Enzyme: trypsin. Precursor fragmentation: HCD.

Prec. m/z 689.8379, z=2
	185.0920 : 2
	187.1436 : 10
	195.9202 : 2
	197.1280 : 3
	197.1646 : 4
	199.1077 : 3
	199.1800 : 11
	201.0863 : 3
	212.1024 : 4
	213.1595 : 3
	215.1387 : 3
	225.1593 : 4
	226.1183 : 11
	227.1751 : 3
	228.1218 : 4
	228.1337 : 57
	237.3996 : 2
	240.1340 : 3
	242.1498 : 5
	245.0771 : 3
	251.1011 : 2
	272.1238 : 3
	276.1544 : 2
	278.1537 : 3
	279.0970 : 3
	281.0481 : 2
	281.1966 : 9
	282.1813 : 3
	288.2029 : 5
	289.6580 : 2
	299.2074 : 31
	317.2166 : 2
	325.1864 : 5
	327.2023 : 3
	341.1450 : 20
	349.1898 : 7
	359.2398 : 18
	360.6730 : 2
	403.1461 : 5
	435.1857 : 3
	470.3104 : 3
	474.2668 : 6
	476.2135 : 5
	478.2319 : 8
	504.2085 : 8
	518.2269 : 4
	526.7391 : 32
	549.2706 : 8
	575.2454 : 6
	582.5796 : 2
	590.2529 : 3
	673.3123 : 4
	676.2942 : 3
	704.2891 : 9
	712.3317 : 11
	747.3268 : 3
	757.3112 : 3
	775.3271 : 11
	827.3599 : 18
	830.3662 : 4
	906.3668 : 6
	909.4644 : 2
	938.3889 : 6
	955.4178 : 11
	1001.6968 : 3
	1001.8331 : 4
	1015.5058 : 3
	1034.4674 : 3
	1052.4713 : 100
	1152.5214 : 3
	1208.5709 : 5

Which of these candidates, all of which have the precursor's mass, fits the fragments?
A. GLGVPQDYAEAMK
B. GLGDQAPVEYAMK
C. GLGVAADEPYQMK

The peptide is GLGVPQDYAEAMK (A). Matched b and y fragment ions: 12 for A, 4 for B and 6 for C.

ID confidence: 99%
Fragment assignments:
- y9, 1052.4713
- b3, 228.1337
- y9 2+, 526.7391
- a4, 299.2074
- internal-PQD, 341.1450
- y7, 827.3599
- y8, 955.4178
- internal-PQ, 226.1183
- y6, 712.3317
- internal-PQDYAE, 704.2891
- y4, 478.2319
- y5, 549.2706
- internal-PQDY, 504.2085
- y3, 349.1898
- internal-PQDYA, 575.2454
- y8-NH3, 938.3889
- internal-VPQ, 325.1864
- y11, 1208.5709
- y9-NH3 2+, 518.2269
- y2, 278.1537
- internal-AEA, 272.1238
- b4, 327.2023
- internal-AE, 201.0863
- internal-YAEA, 435.1857
- y9-H2O, 1034.4674
- internal-VP, 197.1280
- internal-DY, 279.0970
- internal-DY-CO, 251.1011